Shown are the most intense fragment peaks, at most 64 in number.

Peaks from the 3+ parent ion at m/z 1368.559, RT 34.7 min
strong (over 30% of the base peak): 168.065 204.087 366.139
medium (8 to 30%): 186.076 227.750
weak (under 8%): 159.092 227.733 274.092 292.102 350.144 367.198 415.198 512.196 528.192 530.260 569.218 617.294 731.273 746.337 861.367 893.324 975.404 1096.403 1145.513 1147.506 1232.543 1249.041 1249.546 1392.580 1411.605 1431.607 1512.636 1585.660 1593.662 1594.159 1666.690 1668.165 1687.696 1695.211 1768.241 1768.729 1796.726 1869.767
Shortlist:
1. LDWLGNC(cam)SGLNDESYGYK, glycosylated (about 2013 Da of glycan, composition uncertain) (probable, 90%)
Assigned peaks:
367.20	y3
530.26	y4
617.29	y5
746.34	y6
861.37	y7
975.40	y8
1145.51	y10
1232.54	y11
1392.58	y12
415.20	b3
168.07	oxonium HexNAc-2H2O
186.08	oxonium HexNAc-H2O
204.09	oxonium HexNAc
366.14	oxonium HexHexNAc
512.20	oxonium HexHexNAcFuc
528.19	oxonium Hex2HexNAc
1147.51	Y1(2+)
1249.04	Y2(2+)
159.09	W immonium
1249.55	Y2(2+) iso1

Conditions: Peptides were produced with trypsin as the protease. Ions fragmented via HCD.